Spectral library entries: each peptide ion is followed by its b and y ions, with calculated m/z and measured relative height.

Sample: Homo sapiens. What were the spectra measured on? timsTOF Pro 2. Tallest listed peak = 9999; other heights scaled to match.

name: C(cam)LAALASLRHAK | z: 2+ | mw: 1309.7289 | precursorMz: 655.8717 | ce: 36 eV
│ Product m/z │ INTENSITY │ annotation │
│ 511.310 │ 9999 │ y4+ │
│ 966.584 │ 9833 │ y9+ │
│ 416.196 │ 8954 │ b4+ │
│ 782.463 │ 8627 │ y7+ │
│ 345.159 │ 8188 │ b3+ │
│ 274.122 │ 6098 │ b2+ │
│ 895.547 │ 5771 │ y8+ │
│ 956.535 │ 5712 │ b9+ │
│ 355.209 │ 5331 │ y3+ │
│ 529.280 │ 5053 │ b5+ │
│ 711.426 │ 4943 │ y6+ │
│ 1037.621 │ 3571 │ y10+ │
│ 1164.631 │ 3405 │ b11+ │
│ 624.394 │ 3132 │ y5+ │
│ 1150.705 │ 2583 │ y11+ │
│ 600.317 │ 2307 │ b6+ │

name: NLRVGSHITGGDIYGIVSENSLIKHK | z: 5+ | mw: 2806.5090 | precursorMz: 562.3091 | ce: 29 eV
│ Product m/z │ INTENSITY │ annotation │
│ 604.313 │ 9999 │ b12++ │
│ 577.830 │ 7260 │ y10++ │
│ 660.855 │ 6210 │ b13++ │
│ 662.883 │ 6069 │ y12++ │
│ 540.325 │ 6000 │ b5+ │
│ 420.259 │ 4560 │ y7++ │
│ 528.296 │ 4455 │ y9++ │
│ 439.254 │ 4316 │ b8++ │
│ 489.778 │ 4069 │ b9++ │
│ 284.172 │ 3999 │ y2+ │
│ 384.235 │ 3999 │ b3+ │
│ 484.780 │ 3825 │ y8++ │
│ 839.510 │ 3755 │ y7+ │
│ 638.435 │ 3579 │ y5+ │
│ 725.467 │ 3227 │ y6+ │
│ 744.414 │ 3227 │ y13++ │
│ 546.799 │ 3193 │ b11++ │
│ 764.416 │ 3122 │ b7+ │
│ 968.552 │ 3122 │ y8+ │
│ 412.267 │ 3088 │ y3+ │
│ 770.897 │ 3051 │ b15++ │
│ 877.500 │ 3051 │ b8+ │
│ 978.548 │ 2946 │ b9+ │
│ 1092.591 │ 2912 │ b11+ │
│ 742.386 │ 2876 │ b14++ │
│ 382.712 │ 2632 │ b7++ │
│ 634.372 │ 2561 │ y11++ │
│ 627.357 │ 2527 │ b6+ │
│ 525.351 │ 2315 │ y4+ │
│ 1055.584 │ 2106 │ y9+ │
│ 1154.653 │ 1894 │ y10+ │
│ 1035.569 │ 1544 │ b10+ │
│ 1207.618 │ 737 │ b12+ │

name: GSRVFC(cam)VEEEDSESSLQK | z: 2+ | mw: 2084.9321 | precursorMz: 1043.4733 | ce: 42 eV
│ Product m/z │ INTENSITY │ annotation │
│ 275.171 │ 9999 │ y2+ │
│ 806.398 │ 8568 │ b7+ │
│ 1022.464 │ 5429 │ y9+ │
│ 778.394 │ 4570 │ y7+ │
│ 1193.526 │ 2285 │ b10+ │

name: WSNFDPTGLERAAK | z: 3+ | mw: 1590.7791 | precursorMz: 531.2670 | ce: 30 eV
│ Product m/z │ INTENSITY │ annotation │
│ 659.841 │ 9999 │ y12++ │
│ 423.246 │ 8153 │ y8++ │
│ 744.436 │ 7197 │ y7+ │
│ 471.772 │ 6879 │ y9++ │
│ 344.211 │ 4585 │ y6++ │
│ 703.357 │ 4299 │ y13++ │
│ 942.537 │ 3950 │ y9+ │
│ 274.119 │ 3344 │ b2+ │
│ 845.484 │ 3025 │ y8+ │
│ 723.344 │ 2961 │ b13++ │
│ 687.415 │ 2929 │ y6+ │
│ 445.288 │ 2739 │ y4+ │
│ 529.285 │ 2707 │ y10++ │
│ 388.162 │ 2517 │ b3+ │
│ 1057.564 │ 1752 │ y10+ │
│ 574.331 │ 1560 │ y5+ │
│ 602.820 │ 1210 │ y11++ │
│ 848.357 │ 828 │ b7+ │
│ 650.257 │ 732 │ b5+ │
│ 1147.505 │ 287 │ b10+ │

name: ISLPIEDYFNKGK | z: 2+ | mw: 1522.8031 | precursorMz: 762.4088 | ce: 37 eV
│ Product m/z │ INTENSITY │ annotation │
│ 314.207 │ 9999 │ b3+ │
│ 1210.610 │ 9423 │ y10+ │
│ 411.260 │ 9262 │ b4+ │
│ 1000.473 │ 7538 │ y8+ │
│ 446.272 │ 6801 │ y4+ │
│ 1113.557 │ 6640 │ y9+ │
│ 871.431 │ 6557 │ y7+ │
│ 332.229 │ 5410 │ y3+ │
│ 756.404 │ 5000 │ y6+ │
│ 1377.705 │ 4509 │ b12+ │
│ 768.414 │ 1968 │ b7+ │
│ 653.387 │ 1803 │ b6+ │
│ 1410.726 │ 738 │ y12+ │

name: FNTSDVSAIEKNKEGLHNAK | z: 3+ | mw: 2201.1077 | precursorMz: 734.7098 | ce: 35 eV
│ Product m/z │ INTENSITY │ annotation │
│ 262.119 │ 9999 │ b2+ │
│ 469.252 │ 7778 │ y4+ │
│ 819.452 │ 7221 │ y15++ │
│ 769.918 │ 7001 │ y14++ │
│ 867.439 │ 7001 │ b16++ │
│ 971.005 │ 6943 │ y18++ │
│ 920.482 │ 6386 │ y17++ │
│ 1028.027 │ 6113 │ y19++ │
│ 935.968 │ 5722 │ b17++ │
│ 332.193 │ 5610 │ y3+ │
│ 690.883 │ 5390 │ y12++ │
│ 726.402 │ 4887 │ y13++ │
│ 363.166 │ 4721 │ b3+ │
│ 876.966 │ 4611 │ y16++ │
│ 1028.508 │ 4389 │ b19++ │
│ 634.341 │ 4277 │ y11++ │
│ 565.225 │ 4167 │ b5+ │
│ 782.386 │ 4167 │ b14++ │
│ 768.400 │ 4055 │ y7+ │
│ 1010.538 │ 3610 │ y9+ │
│ 1138.633 │ 2110 │ y10+ │
│ 1267.675 │ 1333 │ y11+ │

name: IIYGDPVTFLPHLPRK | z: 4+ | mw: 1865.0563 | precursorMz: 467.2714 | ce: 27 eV
│ Product m/z │ INTENSITY │ annotation │
│ 554.835 │ 9999 │ y9++ │
│ 513.351 │ 7182 │ y4+ │
│ 747.462 │ 4831 │ y6+ │
│ 860.547 │ 4497 │ y7+ │
│ 1007.615 │ 1878 │ y8+ │
│ 659.340 │ 671 │ b6+ │

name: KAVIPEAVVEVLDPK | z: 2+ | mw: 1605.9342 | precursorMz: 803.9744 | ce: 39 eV
│ Product m/z │ INTENSITY │ annotation │
│ 1195.657 │ 9999 │ y11+ │
│ 412.292 │ 9032 │ b4+ │
│ 299.208 │ 7441 │ b3+ │
│ 244.166 │ 6645 │ y2+ │
│ 898.524 │ 6645 │ y8+ │
│ 1363.783 │ 5170 │ b13+ │
│ 571.345 │ 4716 │ y5+ │
│ 1098.604 │ 4602 │ y10+ │
│ 808.493 │ 3977 │ b8+ │
│ 1135.672 │ 3977 │ b11+ │
│ 1248.756 │ 3921 │ b12+ │
│ 799.456 │ 3864 │ y7+ │
│ 359.193 │ 3296 │ y3+ │
│ 638.387 │ 3181 │ b6+ │
│ 1308.741 │ 2954 │ y12+ │
│ 969.562 │ 2614 │ y9+ │
│ 1478.846 │ 2329 │ y14+ │
│ 907.561 │ 511 │ b9+ │

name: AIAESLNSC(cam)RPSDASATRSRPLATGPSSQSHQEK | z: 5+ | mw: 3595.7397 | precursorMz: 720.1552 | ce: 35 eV
│ Product m/z │ INTENSITY │ annotation │
│ 855.432 │ 9999 │ y16++ │
│ 276.155 │ 6049 │ y2+ │
│ 1098.559 │ 4877 │ y21++ │
│ 542.755 │ 4633 │ y10++ │
│ 628.305 │ 4487 │ y5+ │
│ 585.324 │ 3852 │ b6+ │
│ 756.363 │ 3562 │ y6+ │

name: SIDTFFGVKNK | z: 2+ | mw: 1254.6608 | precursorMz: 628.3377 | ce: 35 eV
│ Product m/z │ INTENSITY │ annotation │
│ 545.341 │ 9999 │ y5+ │
│ 692.409 │ 9623 │ y6+ │
│ 1055.552 │ 8940 │ y9+ │
│ 839.477 │ 5698 │ y7+ │
│ 417.198 │ 4196 │ b4+ │
│ 389.251 │ 3925 │ y3+ │
│ 316.150 │ 3891 │ b3+ │
│ 261.156 │ 3789 │ y2+ │
│ 940.525 │ 3652 │ y8+ │
│ 768.356 │ 3139 │ b7+ │
│ 564.266 │ 2968 │ b5+ │
│ 995.520 │ 2524 │ b9+ │
│ 711.335 │ 2457 │ b6+ │
│ 1109.563 │ 1843 │ b10+ │
│ 488.319 │ 1809 │ y4+ │
│ 1168.636 │ 307 │ y10+ │

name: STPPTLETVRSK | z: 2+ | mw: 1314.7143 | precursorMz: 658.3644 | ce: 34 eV
│ Product m/z │ INTENSITY │ annotation │
│ 1030.589 │ 9999 │ y9+ │
│ 1127.642 │ 5112 │ y10+ │
│ 590.362 │ 4829 │ y5+ │
│ 719.405 │ 3977 │ y6+ │
│ 832.489 │ 3864 │ y7+ │
│ 489.314 │ 625 │ y4+ │

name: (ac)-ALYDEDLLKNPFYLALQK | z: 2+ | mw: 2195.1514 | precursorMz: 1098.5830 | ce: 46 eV
│ Product m/z │ INTENSITY │ annotation │
│ 882.508 │ 9999 │ y7+ │
│ 459.293 │ 8593 │ y4+ │
│ 390.202 │ 8017 │ b3+ │
│ 975.467 │ 7436 │ b8+ │
│ 388.255 │ 6694 │ y3+ │
│ 1221.699 │ 5952 │ y10+ │
│ 1093.604 │ 4875 │ y9+ │
│ 749.299 │ 4545 │ b6+ │
│ 979.561 │ 3967 │ y8+ │
│ 1562.894 │ 2976 │ y13+ │
│ 862.383 │ 1653 │ b7+ │